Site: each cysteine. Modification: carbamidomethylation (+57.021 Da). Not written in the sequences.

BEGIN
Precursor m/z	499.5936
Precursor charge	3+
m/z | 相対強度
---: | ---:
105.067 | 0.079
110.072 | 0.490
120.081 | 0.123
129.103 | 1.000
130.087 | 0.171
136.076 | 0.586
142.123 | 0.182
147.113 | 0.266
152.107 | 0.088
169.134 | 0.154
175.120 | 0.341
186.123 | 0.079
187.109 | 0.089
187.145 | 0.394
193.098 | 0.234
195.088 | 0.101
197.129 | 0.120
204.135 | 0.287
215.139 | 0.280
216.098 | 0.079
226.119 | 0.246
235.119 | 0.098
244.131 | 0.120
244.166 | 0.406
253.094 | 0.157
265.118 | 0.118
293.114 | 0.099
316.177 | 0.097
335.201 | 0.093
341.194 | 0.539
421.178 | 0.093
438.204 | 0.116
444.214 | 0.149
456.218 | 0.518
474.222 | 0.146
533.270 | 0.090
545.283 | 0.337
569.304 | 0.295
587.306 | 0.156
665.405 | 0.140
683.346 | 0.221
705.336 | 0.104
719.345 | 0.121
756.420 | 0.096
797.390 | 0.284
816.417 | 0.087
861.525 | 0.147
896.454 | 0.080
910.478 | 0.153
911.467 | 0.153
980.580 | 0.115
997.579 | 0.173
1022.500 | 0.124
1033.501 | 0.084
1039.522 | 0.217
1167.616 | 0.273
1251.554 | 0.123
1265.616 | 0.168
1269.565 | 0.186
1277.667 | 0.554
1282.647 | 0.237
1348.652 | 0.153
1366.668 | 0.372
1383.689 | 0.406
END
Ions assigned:
imm H: 110.072
y1-H2O: 129.103
y1-NH3: 130.087
y1: 147.113
y2-H2O: 186.123
y2-NH3: 187.109
a2: 187.145
internal HG: 195.088
b2-H2O: 197.129
y2: 204.135
b2: 215.139
internal DK: 244.131
internal DH: 253.094
y3: 341.194
y4: 456.218
internal TDKE: 474.222
y5: 569.304
b5: 587.306
y6: 683.346
y7: 797.390
y8: 910.478
y9-NH3: 1022.500
y9: 1039.522
y10: 1167.616
y11-NH3: 1265.616
y11: 1282.647
y12-NH3: 1366.668
y12: 1383.689
Best candidate: LTDKELNNIDHGK
Match probability: 99%
Next best: none
Formula: C63H105N19O23 | Calculated monoisotopic mass: 1495.7631 Da | Mass error: -2.7 ppm | Explained intensity: 56% | Cleavages seen: 12 of 12 | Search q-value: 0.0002 | From protein: MIF4G domain-containing protein (SMACR_02142, A0A8S8ZRA9) | Protein positions: 625-637 | Protein's organism: Sordaria macrospora | Residues whose order the peaks leave open: none

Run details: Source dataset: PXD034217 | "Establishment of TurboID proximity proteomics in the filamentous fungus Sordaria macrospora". The biological source of the sample is Sordaria macrospora. The sample was digested using trypsin. MS/MS acquired on Q Exactive HF. Fragment peaks have been charge-reduced to 1+ wherever their charge could be determined.